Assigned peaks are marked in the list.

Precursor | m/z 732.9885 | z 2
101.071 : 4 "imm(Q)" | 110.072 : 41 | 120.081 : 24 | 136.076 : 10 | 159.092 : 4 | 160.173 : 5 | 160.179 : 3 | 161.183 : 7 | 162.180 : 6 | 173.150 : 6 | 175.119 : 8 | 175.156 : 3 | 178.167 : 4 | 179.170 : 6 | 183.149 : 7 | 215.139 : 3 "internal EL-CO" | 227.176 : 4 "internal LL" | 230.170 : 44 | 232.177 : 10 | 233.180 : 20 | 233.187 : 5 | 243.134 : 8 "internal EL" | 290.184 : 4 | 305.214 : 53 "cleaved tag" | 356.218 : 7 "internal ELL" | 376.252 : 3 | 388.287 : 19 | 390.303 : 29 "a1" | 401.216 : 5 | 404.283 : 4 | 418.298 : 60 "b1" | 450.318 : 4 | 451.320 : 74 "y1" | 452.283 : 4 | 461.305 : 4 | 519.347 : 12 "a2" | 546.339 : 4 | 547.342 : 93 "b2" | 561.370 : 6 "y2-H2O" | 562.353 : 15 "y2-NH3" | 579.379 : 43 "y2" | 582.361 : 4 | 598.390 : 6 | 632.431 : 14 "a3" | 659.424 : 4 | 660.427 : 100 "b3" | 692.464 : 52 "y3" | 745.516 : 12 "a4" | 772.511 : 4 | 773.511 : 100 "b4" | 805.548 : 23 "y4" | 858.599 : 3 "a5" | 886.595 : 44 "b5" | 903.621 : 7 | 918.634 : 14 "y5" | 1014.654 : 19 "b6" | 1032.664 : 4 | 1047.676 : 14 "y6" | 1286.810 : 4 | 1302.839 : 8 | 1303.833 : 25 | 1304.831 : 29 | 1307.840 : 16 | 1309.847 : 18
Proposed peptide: [+304.2071]-LELLLQK[+304.2071]
Estimated confidence: 85%
Alternative assignments: [+304.2071]-LEILLQK[+304.2071], probability 15%
The I/L forms fit the peaks equally well.
Mods: a TMTpro tag on the N-terminus and a TMTpro tag on K7; Molecular formula: C56[13C]14H123N11[15N]4O17; Calculated monoisotopic mass: 1463.9572 Da; Error: +3.5 ppm; Matched intensity: 68%; Bond coverage: 6 of 6; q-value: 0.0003; Neutral mass: 1463.962 Da; Order taken from the database: none

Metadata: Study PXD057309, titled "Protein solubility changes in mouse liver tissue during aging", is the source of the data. Derived from Mus musculus. Experimental condition: run type: fraction series; material: liver; fraction: 15. Protein cleavage by trypsin. Instrument = Orbitrap Exploris 480; fragmentation = HCD.